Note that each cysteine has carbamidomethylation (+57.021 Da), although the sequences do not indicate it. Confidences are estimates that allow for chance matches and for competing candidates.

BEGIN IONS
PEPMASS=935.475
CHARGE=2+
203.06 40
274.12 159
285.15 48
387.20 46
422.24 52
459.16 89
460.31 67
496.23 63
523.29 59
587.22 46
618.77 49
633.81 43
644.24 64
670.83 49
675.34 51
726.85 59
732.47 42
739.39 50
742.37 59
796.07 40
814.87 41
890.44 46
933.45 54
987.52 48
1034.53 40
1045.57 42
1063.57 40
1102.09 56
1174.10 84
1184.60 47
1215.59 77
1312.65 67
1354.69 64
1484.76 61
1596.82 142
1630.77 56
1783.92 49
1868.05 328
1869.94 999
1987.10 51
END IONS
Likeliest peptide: SWIEGLTGLSIGPDFQK with a sodium ion in place of a proton (+21.982 Da); the site is not settled (40%)
Labelled peaks:
422.24: y3
1184.60: y11
1354.69: y13
742.37: y14++
1596.82: y15
274.12: b2
387.20: b3
1869.94: p

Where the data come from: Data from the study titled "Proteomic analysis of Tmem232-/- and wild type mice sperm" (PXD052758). Sample origin: Mus musculus. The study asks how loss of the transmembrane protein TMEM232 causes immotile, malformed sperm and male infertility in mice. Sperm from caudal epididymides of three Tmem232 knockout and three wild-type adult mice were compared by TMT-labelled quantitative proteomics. Recorded for this sample: material: sperm from caudal epididymis; time: 8 weeks old; multiplexed genotypes: Tmem232 knockout and wild type. The protease here was trypsin. Instrument for these spectra: timsTOF Pro. These are deconvoluted peaks, so an ion of higher charge, the precursor included, can appear at its 1+ m/z.